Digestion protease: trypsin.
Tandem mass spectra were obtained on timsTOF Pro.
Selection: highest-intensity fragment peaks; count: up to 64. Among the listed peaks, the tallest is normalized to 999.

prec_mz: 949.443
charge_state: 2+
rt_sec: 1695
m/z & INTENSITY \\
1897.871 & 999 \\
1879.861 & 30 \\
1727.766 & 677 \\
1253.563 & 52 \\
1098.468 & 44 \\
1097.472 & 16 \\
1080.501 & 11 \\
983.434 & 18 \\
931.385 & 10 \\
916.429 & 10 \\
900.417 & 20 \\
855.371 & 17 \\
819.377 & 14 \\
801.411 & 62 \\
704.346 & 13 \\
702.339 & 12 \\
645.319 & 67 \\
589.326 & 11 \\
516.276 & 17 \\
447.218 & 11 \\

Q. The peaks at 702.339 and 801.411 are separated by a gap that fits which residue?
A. The peaks are 99.072 apart, matching valine (V) with residue mass 99.068.

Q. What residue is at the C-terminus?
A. K (lysine).

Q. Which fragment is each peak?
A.
516.276	b5+
589.326	y5+
645.319	b6+
702.339	b7+
704.346	y6+
801.411	b8+
819.377	y7+
855.371	y15-H2O++
916.429	b9+
1097.472	y9+
1253.563	y11+
1727.766	y15+
1897.871	precursor+

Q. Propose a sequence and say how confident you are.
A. VAPTFEGVDYDDNSQLK, probability 0.99

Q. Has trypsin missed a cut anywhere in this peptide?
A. No, none.

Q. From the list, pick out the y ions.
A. y5, y6, y7, y9, y11 and y15.

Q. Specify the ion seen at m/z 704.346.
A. The ion y6+ gives the peak at m/z 704.346; it corresponds to the last 6 residues (DNSQLK), charge 1+.

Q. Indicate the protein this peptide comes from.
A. Uncharacterized protein (PDIGIT_LOCUS5212, A0A9W4XHU2), residues 103 to 119.